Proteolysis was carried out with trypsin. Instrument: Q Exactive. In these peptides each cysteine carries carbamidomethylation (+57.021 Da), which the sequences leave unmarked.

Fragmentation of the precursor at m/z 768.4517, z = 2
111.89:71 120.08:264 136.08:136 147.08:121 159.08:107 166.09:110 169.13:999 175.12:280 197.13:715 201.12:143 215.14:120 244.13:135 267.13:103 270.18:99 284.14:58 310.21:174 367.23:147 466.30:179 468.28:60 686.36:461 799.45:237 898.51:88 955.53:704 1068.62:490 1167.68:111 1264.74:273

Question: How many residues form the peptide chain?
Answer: A total of 14 residues.

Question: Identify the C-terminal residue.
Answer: Residue: arginine (R).

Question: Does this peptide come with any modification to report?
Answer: None to report.

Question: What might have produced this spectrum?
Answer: {"TGIPVLGVIPWIDR": 0.99}

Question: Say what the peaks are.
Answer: 159.08: b2; 169.13: int(PV-CO); 175.12: y1; 197.13: int(PV); 270.18: int(VLG); 284.14: int(PW); 310.21: int(IPV); 367.23: int(GIPV); 466.30: int(PVLGV); 468.28: b5; 686.36: y5; 799.45: y6; 898.51: y7; 955.53: y8; 1068.62: y9; 1264.74: y11

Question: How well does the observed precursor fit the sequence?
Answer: The m/z should be 768.4509 in theory, so the error is +1.1 ppm.

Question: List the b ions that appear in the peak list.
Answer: b2 and b5.

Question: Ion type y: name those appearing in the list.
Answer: y1, y5, y6, y7, y8, y9 and y11.

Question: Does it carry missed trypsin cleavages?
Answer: The peptide contains none.